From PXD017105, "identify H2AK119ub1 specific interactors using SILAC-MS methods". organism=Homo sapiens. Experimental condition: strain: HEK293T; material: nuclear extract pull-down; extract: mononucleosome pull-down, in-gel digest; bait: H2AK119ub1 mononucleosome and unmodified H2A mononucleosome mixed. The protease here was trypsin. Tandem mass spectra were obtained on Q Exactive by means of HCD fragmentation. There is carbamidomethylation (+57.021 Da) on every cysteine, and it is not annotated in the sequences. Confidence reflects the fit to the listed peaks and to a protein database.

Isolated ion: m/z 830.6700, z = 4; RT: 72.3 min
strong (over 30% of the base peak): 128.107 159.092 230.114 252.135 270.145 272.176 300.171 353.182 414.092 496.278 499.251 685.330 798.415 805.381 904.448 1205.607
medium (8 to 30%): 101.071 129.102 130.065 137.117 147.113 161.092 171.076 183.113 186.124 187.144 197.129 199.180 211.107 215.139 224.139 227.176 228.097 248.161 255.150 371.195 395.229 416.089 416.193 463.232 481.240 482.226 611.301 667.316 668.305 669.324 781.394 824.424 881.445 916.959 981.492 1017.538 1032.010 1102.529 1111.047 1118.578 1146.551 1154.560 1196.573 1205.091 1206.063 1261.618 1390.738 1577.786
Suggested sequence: none found
Observed mass: 3318.651 Da